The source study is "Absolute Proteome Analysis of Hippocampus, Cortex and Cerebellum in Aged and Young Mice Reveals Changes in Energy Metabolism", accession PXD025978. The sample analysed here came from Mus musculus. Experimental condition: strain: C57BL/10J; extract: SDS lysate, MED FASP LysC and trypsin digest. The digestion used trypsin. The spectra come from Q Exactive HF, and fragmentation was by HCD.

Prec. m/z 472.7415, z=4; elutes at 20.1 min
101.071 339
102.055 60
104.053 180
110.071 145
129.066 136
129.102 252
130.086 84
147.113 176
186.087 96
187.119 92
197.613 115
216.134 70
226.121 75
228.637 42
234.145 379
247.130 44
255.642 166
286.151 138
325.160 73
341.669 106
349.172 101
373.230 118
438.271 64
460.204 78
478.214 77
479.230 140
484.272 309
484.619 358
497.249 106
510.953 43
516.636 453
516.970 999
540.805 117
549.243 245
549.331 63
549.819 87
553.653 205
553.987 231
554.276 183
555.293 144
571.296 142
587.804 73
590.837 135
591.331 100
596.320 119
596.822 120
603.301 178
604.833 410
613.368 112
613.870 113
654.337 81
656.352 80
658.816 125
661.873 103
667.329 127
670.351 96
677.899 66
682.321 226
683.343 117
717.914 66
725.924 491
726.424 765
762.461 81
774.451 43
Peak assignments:
y1 +K 147.113
y2 +S 234.145
y3 +D 349.172
y4 +E 478.214
y10^2+ 603.301
y11^2+ +Q 667.329
y14^3+ +QQA 554.276
b9^2+ 540.805
b10^2+ +Q 604.833
b11^2+ +M 670.351
y1-H2O 129.102
y1-NH3 130.086
y2-H2O 216.134
y4-H2O 460.204
y11-NH3^2+ 658.816
b10-NH3^2+ 596.320
imm(Q) 101.071
imm(E) 102.055
imm(M) 104.053
b10-NH3^2+ isotope 596.822
Top hit: ARQQAQIRQQMAEDSK, probability 99%
Modified residues: none
Molecular formula: C75H130N28O27S
Calculated mass: 1886.9381 Da
Precursor mass error: -0.6 ppm
Explained intensity: 30%
Backbone bonds with an ion: 10 of 15
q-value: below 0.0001
Organism: Mus musculus
Observed mass: 1886.937 Da
Residues whose order the peaks leave open: A1-R2, Q3-A5, I7-Q9